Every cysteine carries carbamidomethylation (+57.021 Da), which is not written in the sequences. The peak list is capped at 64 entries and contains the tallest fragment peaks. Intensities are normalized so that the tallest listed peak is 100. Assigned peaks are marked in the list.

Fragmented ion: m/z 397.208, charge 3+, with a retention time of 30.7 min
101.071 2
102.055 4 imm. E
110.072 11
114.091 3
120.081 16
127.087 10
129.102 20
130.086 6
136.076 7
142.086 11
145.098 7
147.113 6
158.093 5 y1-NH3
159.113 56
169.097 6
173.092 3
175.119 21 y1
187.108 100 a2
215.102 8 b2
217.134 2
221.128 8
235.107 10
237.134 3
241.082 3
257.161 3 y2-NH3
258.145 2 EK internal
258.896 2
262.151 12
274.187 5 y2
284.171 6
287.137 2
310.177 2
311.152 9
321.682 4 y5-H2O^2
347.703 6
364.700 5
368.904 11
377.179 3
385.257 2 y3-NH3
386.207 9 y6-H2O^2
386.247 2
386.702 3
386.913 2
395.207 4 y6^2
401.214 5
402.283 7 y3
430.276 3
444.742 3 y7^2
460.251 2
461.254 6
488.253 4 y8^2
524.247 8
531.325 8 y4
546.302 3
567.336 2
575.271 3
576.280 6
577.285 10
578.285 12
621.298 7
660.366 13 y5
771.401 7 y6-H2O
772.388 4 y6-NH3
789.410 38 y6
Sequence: DVSVEEEKVR
Match probability: 0.99
Other candidates: none found
Formula: C49H84N14O20
Cleavages seen: 8 of 9
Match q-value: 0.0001
Organism: Homo sapiens
Order not fixed by the main ion series: D1-V2

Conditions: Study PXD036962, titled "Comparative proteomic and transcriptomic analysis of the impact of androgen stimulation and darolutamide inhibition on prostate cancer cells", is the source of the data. The sample was sourced from Homo sapiens. Sample details: strain: VCaP; material: prostate cancer cell line. Cleaved with trypsin. Acquired on Q Exactive Plus with HCD.